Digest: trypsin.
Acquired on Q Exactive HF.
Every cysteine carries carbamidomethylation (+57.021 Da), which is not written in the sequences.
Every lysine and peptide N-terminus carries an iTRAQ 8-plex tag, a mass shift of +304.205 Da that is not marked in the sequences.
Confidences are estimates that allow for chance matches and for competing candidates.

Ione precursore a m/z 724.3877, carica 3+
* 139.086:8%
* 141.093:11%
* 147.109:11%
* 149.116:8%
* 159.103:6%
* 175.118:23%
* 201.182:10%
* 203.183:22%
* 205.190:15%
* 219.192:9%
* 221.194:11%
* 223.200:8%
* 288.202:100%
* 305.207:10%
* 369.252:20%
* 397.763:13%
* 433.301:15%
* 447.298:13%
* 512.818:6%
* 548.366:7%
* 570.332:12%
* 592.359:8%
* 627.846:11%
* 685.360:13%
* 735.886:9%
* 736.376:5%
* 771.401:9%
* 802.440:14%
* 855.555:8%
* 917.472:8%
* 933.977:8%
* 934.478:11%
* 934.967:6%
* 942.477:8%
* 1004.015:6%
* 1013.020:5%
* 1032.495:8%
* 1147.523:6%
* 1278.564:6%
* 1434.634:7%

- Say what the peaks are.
  175.118 [y1], 288.202 [y2], 802.440 [y7], 917.472 [y8], 1032.495 [y9], 1147.523 [y10], 1278.564 [y11], 1434.634 [y13], 369.252 [b1(2+)], 397.763 [b2(2+)], 447.298 [b3(2+)], 512.818 [b4(2+)], 570.332 [b5(2+)], 627.846 [b6(2+)], 685.360 [b7(2+)], 735.886 [b8(2+)], 771.401 [b9(2+)], 942.477 [b12(2+)], 933.977 [b12-NH3(2+)], 305.207 [cleaved tag], 934.478 [b12-NH3(2+) isotope]

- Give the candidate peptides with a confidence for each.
  KGVMDDDTALNDIR
ID confidence: high

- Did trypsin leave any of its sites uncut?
  1; cleavage was missed after K1.

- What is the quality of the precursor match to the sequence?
  The theoretical value, m/z 724.3911, yields a relative error of -4.6 ppm.

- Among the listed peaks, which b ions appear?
  b1, b2, b3, b4, b5, b6, b7, b8, b9 and b12.

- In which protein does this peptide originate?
  Putative vitelline membrane outer layer protein 1-like (C7M84_024058, A0A423U2A3), residues 291 to 304.